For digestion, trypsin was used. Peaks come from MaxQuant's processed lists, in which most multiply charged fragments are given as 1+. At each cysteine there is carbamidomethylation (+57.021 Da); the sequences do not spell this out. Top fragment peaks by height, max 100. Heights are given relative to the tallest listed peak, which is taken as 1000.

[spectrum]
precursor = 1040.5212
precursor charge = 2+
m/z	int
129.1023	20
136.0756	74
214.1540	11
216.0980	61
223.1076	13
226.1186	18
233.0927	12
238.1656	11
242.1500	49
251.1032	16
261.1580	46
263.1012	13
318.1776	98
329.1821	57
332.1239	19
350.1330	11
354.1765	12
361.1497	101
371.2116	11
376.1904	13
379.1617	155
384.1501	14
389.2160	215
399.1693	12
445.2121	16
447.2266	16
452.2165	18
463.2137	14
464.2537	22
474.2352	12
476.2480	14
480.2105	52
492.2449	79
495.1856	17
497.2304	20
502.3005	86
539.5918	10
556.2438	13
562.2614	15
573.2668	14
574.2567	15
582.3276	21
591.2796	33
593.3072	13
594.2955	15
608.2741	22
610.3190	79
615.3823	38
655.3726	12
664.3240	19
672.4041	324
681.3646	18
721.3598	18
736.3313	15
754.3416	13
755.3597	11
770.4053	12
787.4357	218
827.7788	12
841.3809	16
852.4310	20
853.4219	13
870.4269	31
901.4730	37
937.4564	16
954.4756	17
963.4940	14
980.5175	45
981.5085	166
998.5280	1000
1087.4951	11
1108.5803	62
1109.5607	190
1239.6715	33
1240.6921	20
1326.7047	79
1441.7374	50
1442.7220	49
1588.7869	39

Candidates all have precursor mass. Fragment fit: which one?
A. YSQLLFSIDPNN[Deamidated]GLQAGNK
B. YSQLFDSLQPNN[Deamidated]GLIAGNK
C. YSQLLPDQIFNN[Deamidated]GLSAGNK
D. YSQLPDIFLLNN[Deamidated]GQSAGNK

Option B: YSQLFDSLQPNN[Deamidated]GLIAGNK. How many b and y ions does each candidate match? 7 for A, 19 for B, 8 for C and 8 for D.

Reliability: 99%
Identified fragments: 261.1580 (y2); 318.1776 (y3); 389.2160 (y4); 502.3005 (y5); 615.3823 (y6); 672.4041 (y7); 787.4357 (y8); 901.4730 (y9); 998.5280 (y10); 1239.6715 (y12); 1326.7047 (y13); 1441.7374 (y14); 721.3598 (y14^2); 1588.7869 (y15); 251.1032 (b2); 379.1617 (b3); 492.2449 (b4); 754.3416 (b6); 841.3809 (b7); 129.1023 (y1-H2O); 655.3726 (y7-NH3); 770.4053 (y8-NH3); 981.5085 (y10-NH3); 1109.5607 (y11-NH3); 233.0927 (b2-H2O); 361.1497 (b3-H2O); 474.2352 (b4-H2O); 736.3313 (b6-H2O); 223.1076 (a2); 464.2537 (a4); 214.1540 (internal QL-CO); 216.0980 (internal SQ); 226.1186 (internal QP); 242.1500 (internal QL); 263.1012 (internal FD); 329.1821 (internal SQL); 332.1239 (internal FDS-H2O); 350.1330 (internal FDS); 376.1904 (internal LFD); 384.1501 (internal PNN[Deamidated]G); 476.2480 (internal SQLF); 610.3190 (internal PNN[Deamidated]GLI); 136.0756 (imm Y)